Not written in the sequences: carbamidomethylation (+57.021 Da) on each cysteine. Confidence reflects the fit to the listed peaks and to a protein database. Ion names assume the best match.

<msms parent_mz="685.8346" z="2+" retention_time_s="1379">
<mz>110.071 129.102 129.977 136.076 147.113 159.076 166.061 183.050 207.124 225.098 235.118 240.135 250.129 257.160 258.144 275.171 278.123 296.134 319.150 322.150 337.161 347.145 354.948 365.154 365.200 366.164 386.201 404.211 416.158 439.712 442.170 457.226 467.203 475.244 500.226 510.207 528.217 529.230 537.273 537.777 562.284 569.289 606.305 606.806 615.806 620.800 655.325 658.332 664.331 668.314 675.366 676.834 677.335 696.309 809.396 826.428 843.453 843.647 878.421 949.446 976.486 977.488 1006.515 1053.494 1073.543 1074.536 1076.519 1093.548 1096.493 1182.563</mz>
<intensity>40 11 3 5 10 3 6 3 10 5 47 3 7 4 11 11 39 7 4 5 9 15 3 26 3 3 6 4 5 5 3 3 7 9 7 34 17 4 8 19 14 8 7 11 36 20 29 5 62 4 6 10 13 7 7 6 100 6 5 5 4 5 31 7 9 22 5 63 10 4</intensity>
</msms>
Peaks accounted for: 110.071 (Imm-H), 129.102 (y1-H2O), 136.076 (Imm-Y), 147.113 (y1), 159.076 (int(SA)), 225.098 (int(HS)), 250.129 (a2), 257.160 (y2-H2O), 258.144 (y2-NH3), 275.171 (y2), 278.123 (b2), 337.161 (a3), 347.145 (b3-H2O), 365.154 (b3), 386.201 (y3-H2O), 404.211 (y3), 439.712 (b8-H2O++), 475.244 (y4), 500.226 (a4), 510.207 (b4-H2O), 528.217 (b4), 562.284 (y5), 569.289 (int(PALSAE)), 606.806 (y11-H2O++), 615.806 (y11++), 658.332 (y6-NH3), 668.314 (a6), 675.366 (y6), 676.834 (precursor-H2O++), 677.335 (precursor-NH3++), 696.309 (b6), 809.396 (b7), 826.428 (y8-NH3), 843.453 (y8), 878.421 (b8-H2O), 949.446 (b9-H2O), 1006.515 (y9), 1076.519 (y10-NH3), 1093.548 (y10), 1096.493 (b10)
Candidate peptides:
1) (+43.01)-PHSYPALSAEQK: favoured
Measured neutral mass: 1369.655 Da

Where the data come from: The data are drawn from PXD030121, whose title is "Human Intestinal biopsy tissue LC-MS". Sampled organism(s): Homo sapiens. Digestion protease: trypsin. Precursors were fragmented using HCD; instrument: Orbitrap Exploris 480.